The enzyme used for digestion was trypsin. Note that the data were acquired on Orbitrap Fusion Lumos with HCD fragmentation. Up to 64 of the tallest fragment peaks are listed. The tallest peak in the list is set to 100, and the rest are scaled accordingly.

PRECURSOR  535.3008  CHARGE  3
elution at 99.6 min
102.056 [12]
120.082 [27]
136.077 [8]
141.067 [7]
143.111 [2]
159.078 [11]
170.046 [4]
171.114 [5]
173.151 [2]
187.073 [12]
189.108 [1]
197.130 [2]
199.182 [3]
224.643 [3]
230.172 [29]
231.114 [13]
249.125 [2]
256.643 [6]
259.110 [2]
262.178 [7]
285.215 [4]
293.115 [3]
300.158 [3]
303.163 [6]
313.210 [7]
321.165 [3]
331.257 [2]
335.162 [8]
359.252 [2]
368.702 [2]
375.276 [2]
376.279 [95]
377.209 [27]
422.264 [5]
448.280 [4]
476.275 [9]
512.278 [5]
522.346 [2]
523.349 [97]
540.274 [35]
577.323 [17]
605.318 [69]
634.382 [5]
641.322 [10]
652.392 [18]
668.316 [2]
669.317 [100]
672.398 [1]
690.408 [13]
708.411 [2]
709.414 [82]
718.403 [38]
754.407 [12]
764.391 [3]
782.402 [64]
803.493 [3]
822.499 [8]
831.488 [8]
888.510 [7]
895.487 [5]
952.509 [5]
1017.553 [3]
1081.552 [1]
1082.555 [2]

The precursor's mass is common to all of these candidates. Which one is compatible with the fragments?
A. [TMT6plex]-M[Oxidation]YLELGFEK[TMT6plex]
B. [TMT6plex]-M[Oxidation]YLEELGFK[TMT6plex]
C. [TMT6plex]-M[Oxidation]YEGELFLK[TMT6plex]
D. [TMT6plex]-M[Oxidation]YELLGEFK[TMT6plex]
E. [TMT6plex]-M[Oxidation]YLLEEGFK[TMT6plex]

The peptide is [TMT6plex]-M[Oxidation]YELLGEFK[TMT6plex] (D). For the b and y ions, the match counts are 10 for A, 9 for B, 4 for C, 13 for D and 9 for E.

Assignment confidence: firm
Peaks accounted for: 376.28 y(1), 523.35 y(2), 262.18 y(2)++, 652.39 y(3), 709.41 y(4), 822.50 y(5), 377.21 b(1), 540.27 b(2), 669.32 b(3), 782.40 b(4), 895.49 b(5), 952.51 b(6), 1081.55 b(7), 359.25 y(1)-NH3, 634.38 y(3)-H2O, 476.28 b(2)-CH4SO, 605.32 b(3)-CH4SO, 718.40 b(4)-CH4SO, 764.39 b(4)-H2O, 831.49 b(5)-CH4SO, 888.51 b(6)-CH4SO, 1017.55 b(7)-CH4SO, 512.28 a(2), 641.32 a(3), 754.41 a(4), 159.08 int GE-CO, 171.11 int LG, 187.07 int GE, 293.12 int YE, 300.16 int LGE, 102.06 imm(E), 120.08 imm(F), 136.08 imm(Y), 230.17 tag ion, 1082.56 b(7) M+1